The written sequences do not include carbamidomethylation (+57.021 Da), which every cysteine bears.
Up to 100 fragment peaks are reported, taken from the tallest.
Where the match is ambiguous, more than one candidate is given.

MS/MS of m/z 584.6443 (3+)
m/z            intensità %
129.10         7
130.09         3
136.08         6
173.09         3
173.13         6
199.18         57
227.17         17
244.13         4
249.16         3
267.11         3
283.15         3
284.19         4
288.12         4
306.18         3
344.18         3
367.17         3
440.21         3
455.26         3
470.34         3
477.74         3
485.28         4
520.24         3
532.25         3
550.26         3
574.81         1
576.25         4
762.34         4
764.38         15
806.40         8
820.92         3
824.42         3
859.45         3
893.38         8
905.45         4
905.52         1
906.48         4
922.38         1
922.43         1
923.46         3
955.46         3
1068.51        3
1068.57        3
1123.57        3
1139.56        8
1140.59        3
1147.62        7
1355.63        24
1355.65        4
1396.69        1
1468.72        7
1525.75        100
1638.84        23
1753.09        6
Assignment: ILGISEAYVKDTNSNK 90%
PTMs: none
Molecular formula: C76H126N20O27
Precursor mass error: +0.5 ppm
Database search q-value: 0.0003
Order not shown by the fragments: S5-E6, A7-V9, K10-K16
Peak labels: y1-H2O 129.10 | a2 199.18 | b2 227.17 | y2-NH3 244.13 | b3 284.19 | internal SEA 288.12 | y7 806.40 | y10 1139.56 | y12 1355.65 | y13 1468.72 | y14 1525.75 | y15 1638.84

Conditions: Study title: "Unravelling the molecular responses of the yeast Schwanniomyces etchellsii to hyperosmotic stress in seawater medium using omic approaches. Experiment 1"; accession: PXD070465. Proteolytic enzyme: trypsin. For these measurements the instrument was TripleTOF 6600+.